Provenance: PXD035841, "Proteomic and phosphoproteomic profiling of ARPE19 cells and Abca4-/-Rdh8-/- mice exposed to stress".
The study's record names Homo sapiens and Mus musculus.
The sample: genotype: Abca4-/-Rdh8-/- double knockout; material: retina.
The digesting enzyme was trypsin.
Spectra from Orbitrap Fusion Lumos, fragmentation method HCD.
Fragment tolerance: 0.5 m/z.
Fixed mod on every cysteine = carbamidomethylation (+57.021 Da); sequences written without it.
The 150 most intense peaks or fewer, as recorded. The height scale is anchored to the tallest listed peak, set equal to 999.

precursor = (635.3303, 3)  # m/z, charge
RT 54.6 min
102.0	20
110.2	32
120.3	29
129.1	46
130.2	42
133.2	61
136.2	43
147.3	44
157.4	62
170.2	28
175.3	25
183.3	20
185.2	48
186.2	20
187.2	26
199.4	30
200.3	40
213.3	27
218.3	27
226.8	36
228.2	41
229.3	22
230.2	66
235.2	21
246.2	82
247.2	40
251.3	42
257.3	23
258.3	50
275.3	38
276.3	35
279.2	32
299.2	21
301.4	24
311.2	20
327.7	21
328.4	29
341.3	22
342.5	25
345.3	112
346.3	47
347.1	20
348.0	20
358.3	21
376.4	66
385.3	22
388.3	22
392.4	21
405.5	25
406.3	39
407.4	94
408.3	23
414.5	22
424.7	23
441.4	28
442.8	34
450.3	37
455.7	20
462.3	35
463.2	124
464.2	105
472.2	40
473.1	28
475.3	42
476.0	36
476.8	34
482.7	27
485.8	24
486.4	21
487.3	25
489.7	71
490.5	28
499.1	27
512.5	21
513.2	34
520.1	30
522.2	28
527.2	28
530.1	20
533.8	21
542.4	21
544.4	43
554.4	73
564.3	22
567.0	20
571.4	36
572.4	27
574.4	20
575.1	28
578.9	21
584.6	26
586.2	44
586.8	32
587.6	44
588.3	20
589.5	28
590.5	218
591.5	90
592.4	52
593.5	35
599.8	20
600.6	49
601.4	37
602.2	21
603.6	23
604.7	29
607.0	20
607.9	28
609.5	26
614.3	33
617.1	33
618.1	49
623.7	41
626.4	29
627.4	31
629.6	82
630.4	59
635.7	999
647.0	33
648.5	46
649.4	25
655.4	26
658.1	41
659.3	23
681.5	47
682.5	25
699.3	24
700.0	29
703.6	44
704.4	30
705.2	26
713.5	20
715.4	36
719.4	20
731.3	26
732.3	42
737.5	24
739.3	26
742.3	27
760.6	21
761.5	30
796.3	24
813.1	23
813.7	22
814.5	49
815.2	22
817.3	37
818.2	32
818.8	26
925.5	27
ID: AIYHTLN[Deamidated]LCNIDVTQK (low) / AIYHTLNLCNIDVTQK picked at isotope +1 (very low)
Observed mass: 1902.969 Da
Peak labels (top candidate): 110.2 H immonium, 136.2 Y immonium, 147.3 y1, 185.2 b2, 275.3 y2, 376.4 y3, 475.3 y4, 489.7 y8^2, 590.5 y5, 591.5 y5+i, 603.6 y10^2, 629.6 prec-18^3, 658.1 b11^2, 703.6 y6, 814.5 b7